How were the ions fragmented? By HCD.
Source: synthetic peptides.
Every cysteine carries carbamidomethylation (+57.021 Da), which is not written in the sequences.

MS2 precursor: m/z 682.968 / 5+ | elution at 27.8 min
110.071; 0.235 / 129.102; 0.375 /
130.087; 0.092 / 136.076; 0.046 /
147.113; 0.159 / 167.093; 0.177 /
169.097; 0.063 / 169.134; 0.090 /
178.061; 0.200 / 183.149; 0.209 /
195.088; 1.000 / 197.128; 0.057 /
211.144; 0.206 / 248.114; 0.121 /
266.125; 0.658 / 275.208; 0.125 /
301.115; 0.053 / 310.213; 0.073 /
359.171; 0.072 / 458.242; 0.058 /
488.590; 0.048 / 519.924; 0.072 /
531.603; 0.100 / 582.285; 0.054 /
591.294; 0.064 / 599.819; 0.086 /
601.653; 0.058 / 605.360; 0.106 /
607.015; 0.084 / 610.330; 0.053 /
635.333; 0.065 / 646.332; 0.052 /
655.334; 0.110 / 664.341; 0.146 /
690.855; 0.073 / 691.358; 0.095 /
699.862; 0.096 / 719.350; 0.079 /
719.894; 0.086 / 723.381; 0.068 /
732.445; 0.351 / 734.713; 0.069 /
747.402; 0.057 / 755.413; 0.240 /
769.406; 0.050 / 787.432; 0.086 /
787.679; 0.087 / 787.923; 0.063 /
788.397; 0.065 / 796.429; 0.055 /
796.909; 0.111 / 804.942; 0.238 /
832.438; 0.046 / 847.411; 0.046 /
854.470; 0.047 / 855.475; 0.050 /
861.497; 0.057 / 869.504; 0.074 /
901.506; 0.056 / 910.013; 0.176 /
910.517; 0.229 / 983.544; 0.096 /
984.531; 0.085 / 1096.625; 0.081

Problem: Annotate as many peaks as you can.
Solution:
110.071	imm(H)
129.102	y1-H2O+
130.087	y1-NH3+
147.113	y1+
167.093	a2+
169.097	internal-AP
169.134	internal-PV-CO
183.149	internal-PL-CO
195.088	b2+
197.128	internal-PV
211.144	internal-PL
248.114	b3-H2O+
266.125	b3+
275.208	y2+
301.115	internal-AND
310.213	internal-PLV
359.171	internal-PNF
458.242	internal-PNFV
488.590	b13+++
531.603	b14+++
582.285	internal-PVEQQ
591.294	b6+
601.653	b16+++
605.360	y10++
607.015	y16+++
691.358	a7+
719.350	b7+
719.894	y12++
723.381	b13-H2O++
732.445	y6+
734.713	b20+++
755.413	y13++
788.397	b14-NH3++
796.429	y14-NH3++
796.909	b14++
804.942	y14++
847.411	b8+
855.475	y22+++
861.497	y15++
869.504	y7+
901.506	y16-NH3++
910.013	y16++
910.517	y16++ isotope
983.544	y8+
1096.625	y9+

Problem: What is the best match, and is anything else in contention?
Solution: {"GHAPVEQQHITHKEPLVANDILNHPNFVKK": "99%"}

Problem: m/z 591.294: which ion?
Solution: You are looking at b6+ at m/z 591.294, which corresponds to the first 6 residues (GHAPVE), charge 1+.

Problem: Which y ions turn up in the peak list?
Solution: y1, y2, y6, y7, y8, y9, y10, y12, y13, y14, y15, y16 and y22.

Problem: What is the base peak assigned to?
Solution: The peak at m/z 195.088 comes from b2+, that is, the first 2 residues (GH), charge 1+.

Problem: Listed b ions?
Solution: b2, b3, b6, b7, b8, b13, b14, b16 and b20.